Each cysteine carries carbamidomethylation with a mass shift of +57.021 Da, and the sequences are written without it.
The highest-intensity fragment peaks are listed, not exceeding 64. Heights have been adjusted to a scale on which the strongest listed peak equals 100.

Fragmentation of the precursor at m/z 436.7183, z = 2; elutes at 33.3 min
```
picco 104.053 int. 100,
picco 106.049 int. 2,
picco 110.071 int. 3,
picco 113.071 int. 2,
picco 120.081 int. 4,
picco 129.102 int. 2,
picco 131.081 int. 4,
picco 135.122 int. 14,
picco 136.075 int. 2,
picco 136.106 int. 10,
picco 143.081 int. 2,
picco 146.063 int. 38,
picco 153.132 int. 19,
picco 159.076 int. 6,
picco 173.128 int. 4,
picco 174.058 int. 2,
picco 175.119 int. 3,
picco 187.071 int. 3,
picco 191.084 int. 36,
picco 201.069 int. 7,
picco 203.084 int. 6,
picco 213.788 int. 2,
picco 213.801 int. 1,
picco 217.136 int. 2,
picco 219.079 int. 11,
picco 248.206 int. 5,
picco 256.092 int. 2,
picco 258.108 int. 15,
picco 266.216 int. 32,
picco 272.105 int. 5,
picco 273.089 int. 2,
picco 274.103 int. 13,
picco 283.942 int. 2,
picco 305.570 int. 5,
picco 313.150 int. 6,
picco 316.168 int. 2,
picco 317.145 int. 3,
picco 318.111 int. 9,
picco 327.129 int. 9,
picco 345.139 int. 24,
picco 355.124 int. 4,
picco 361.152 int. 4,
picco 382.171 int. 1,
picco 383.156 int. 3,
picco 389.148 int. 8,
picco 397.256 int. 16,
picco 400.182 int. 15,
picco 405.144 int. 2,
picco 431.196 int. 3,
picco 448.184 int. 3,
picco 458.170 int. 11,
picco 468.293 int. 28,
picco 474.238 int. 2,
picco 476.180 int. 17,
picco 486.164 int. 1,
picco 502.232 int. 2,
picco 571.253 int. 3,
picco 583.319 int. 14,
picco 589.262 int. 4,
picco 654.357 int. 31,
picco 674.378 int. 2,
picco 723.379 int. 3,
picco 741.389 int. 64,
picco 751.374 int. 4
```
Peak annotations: 104.05 [M immonium] | 741.39 [y7] | 191.08 [a2] | 266.22 [y2] | 654.36 [y6] | 468.29 [y4] | 345.14 [internal-SADA] | 153.13 [y1] | 476.18 [b5] | 397.26 [y3] | 258.11 [internal-ADA] | 583.32 [y5] | 135.12 [y1-H2O] | 274.10 [internal-SAD] | 458.17 [b5-H2O] | 219.08 [b2] | 136.11 [y1-NH3] | 318.11 [internal-DAM] | 389.15 [internal-ADAM] | 201.07 [b2-H2O] | 203.08 [internal-AM] | 159.08 [internal-SA] | 272.11 [b3-H2O] | 248.21 [y2-H2O] | 131.08 [internal-SA-CO] | 187.07 [internal-AD] | 723.38 [y7-H2O] | 448.18 [a5] | 431.20 [internal-DAML] | 256.09 [internal-SAD-H2O] | 316.17 [internal-AML] | 405.14 [b4]
Proposed sequence: MSADAMLK[Label:13C(6)] 99%
Error: -2.1 ppm
Explained intensity: 78%
Backbone bonds with an ion: 7 of 7
Protein: Troponin I, fast skeletal muscle (Tnni2, P13412)
Protein's organism: Mus musculus
Precursor neutral mass: 871.422 Da
Stretches of unproven order: none

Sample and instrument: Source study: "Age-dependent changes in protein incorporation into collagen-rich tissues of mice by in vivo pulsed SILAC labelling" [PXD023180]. Source organism: Mus musculus. Sample details: treatment: pulsed SILAC heavy lysine diet. Proteolysis: trypsin. These are HCD spectra.